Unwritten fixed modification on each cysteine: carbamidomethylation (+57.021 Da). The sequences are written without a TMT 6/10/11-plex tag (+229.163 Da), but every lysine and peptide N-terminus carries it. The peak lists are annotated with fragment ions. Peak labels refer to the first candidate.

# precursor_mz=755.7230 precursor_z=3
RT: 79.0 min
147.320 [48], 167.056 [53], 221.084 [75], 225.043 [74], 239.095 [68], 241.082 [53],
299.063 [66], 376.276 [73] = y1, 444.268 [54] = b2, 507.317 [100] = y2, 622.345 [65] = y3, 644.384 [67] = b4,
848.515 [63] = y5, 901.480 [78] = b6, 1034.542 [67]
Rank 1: VDISQEEEEELLDMK - 0.99
Intensity explained: 50%
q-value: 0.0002
Protein match: peptidylprolyl isomerase (fkbp8, Q6P3J6)
Species: Danio rerio
Measured neutral mass: 2264.147 Da
Order taken from the database: V1-D2, I3-S4, Q5-E6

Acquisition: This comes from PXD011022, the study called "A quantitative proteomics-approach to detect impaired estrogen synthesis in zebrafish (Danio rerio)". The biological material was derived from Danio rerio. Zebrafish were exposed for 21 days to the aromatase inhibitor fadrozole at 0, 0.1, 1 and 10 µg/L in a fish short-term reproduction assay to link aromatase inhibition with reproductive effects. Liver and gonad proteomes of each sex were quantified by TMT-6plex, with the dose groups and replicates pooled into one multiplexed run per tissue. Recorded for this sample: material: testis; time: 21 days exposure. enzyme=trypsin. The experiment used Q Exactive as its mass spectrometer.